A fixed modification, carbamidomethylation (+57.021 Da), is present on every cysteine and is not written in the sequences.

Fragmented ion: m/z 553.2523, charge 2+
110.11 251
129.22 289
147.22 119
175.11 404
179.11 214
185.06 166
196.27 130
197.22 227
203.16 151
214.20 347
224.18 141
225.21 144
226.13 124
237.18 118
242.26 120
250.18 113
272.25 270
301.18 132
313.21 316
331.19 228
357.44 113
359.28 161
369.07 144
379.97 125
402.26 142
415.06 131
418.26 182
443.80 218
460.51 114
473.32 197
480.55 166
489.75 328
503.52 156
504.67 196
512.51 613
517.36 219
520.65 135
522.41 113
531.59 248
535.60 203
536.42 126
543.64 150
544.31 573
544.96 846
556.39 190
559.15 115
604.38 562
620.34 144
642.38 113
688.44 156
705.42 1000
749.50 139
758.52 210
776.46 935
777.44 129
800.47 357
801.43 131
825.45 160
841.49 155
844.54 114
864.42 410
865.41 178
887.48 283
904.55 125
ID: QLDEM[Oxidation]NSPR
Match confidence: near certain
Next best: n/a
Modified residues: oxidation on M5 | Chemical formula: C43H72N14O18S | Theoretical neutral mass: 1104.4870 Da | Precursor error: +2.8 ppm | Share of listed intensity explained: 22% | Bond coverage: 7 of 8 | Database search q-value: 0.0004 | From protein: Sulfotransferase 1E1 (SULT1E1, P49888) | Observed mass: 1104.490 Da
Peak annotations:
110.11 251 "unassigned"
129.22 289 "unassigned"
147.22 119 "unassigned"
175.11 404 "y1"
179.11 214 "unassigned"
185.06 166 "unassigned"
196.27 130 "unassigned"
197.22 227 "unassigned"
203.16 151 "unassigned"
214.20 347 "a2"
224.18 141 "b2-H2O"
225.21 144 "b2-NH3"
226.13 124 "unassigned"
237.18 118 "y4++"
242.26 120 "b2"
250.18 113 "unassigned"
272.25 270 "y2"
301.18 132 "unassigned"
313.21 316 "unassigned"
331.19 228 "unassigned"
357.44 113 "unassigned"
359.28 161 "y3"
369.07 144 "unassigned"
379.97 125 "unassigned"
402.26 142 "unassigned"
415.06 131 "unassigned"
418.26 182 "unassigned"
443.80 218 "unassigned"
460.51 114 "unassigned"
473.32 197 "y4"
480.55 166 "unassigned"
489.75 328 "unassigned"
503.52 156 "unassigned"
504.67 196 "unassigned"
512.51 613 "unassigned"
517.36 219 "unassigned"
520.65 135 "unassigned"
522.41 113 "unassigned"
531.59 248 "unassigned"
535.60 203 "unassigned"
536.42 126 "unassigned"
543.64 150 "unassigned"
544.31 573 "precursor-H2O++"
544.96 846 "unassigned"
556.39 190 "unassigned"
559.15 115 "unassigned"
604.38 562 "unassigned"
620.34 144 "y5"
642.38 113 "unassigned"
688.44 156 "unassigned"
705.42 1000 "unassigned"
749.50 139 "y6"
758.52 210 "unassigned"
776.46 935 "unassigned"
777.44 129 "unassigned"
800.47 357 "unassigned"
801.43 131 "unassigned"
825.45 160 "unassigned"
841.49 155 "unassigned"
844.54 114 "unassigned"
864.42 410 "y7"
865.41 178 "y7 isotope"
887.48 283 "unassigned"
904.55 125 "unassigned"

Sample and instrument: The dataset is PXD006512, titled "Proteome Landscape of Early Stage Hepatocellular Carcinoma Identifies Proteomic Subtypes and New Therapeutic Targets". Taxonomy: Homo sapiens. Proteins were cut into peptides with trypsin. Spectra were acquired by HCD fragmentation; the instrument was Orbitrap Fusion. Fragment tolerance: 0.5 m/z.